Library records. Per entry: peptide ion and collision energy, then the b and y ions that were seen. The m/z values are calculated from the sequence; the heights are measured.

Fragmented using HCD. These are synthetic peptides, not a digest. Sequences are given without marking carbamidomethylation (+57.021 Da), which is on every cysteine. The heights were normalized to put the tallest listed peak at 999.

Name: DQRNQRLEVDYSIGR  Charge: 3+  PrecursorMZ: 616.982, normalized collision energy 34
(938.458;77) "y8"
(809.415;230) "y7"
(752.861;154) "b12++"
(725.376;154) "y12++"
(710.347;307) "y6"
(627.813;845) "b10++"
(595.320;999) "y5"
(570.299;691) "b9++"
(520.765;230) "b8++"
(432.257;307) "y4"
(400.194;154) "b3"
(399.702;230) "b6++"
(345.224;154) "y3"
(244.093;154) "b2"
(232.140;154) "y2"
(175.119;538) "y1"

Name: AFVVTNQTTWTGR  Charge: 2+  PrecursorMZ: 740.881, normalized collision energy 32
(1262.649;140) "y11"
(1163.580;569) "y10"
(1064.512;999) "y9"
(963.464;420) "y8"
(849.421;210) "y7"
(721.363;340) "y6"
(620.315;200) "y5"
(519.267;150) "y4"
(518.297;30) "b5"
(417.250;50) "b4"
(333.188;150) "y3"
(318.181;589) "b3"
(232.140;110) "y2"
(219.113;969) "b2"
(175.119;50) "y1"

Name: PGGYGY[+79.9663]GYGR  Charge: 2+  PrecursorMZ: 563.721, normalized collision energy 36
(1029.383;999) "y9"
(972.361;350) "y8"
(915.340;180) "y7"
(752.276;649) "y6"
(695.255;120) "y5"
(675.217;10) "b6"
(458.173;50) "y7++"
(452.225;150) "y4"
(432.188;20) "b5"
(395.204;40) "y3"
(376.642;20) "y6++"
(375.166;40) "b4"
(232.140;90) "y2"
(212.103;370) "b3"
(175.119;100) "y1"
(155.081;280) "b2"